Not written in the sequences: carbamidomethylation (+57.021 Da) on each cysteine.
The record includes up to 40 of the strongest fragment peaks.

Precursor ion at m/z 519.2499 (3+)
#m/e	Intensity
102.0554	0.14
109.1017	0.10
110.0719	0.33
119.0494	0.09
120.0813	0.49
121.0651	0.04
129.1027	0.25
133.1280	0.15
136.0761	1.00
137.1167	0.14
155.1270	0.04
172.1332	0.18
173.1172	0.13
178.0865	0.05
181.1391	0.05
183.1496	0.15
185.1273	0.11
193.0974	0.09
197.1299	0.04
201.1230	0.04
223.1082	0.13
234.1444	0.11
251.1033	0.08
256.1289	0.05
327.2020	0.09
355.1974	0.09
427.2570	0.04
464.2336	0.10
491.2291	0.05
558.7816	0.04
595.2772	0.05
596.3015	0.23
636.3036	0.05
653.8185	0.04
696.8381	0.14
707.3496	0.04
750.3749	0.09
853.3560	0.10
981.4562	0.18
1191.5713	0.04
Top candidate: YSNPIKEEMTESK [0.99]
Monoisotopic mass: 1554.7236 Da; Error: +2.8 ppm; Share of listed intensity explained: 49%; Protein: U2 snRNP-associated SURP motif-containing protein (U2SURP, O15042); Precursor neutral mass: 1554.728 Da
Ions assigned: 234.14 [y2], 464.23 [y4], 595.28 [y5], 853.36 [y7], 981.46 [y8], 491.23 [y8++], 1191.57 [y10], 596.30 [y10++], 696.84 [y12++], 251.10 [b2], 129.10 [y1-H2O], 223.11 [a2], 102.06 [immonium E], 136.08 [immonium Y]

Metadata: Sample organism: Homo sapiens. Peptide fragmentation: HCD.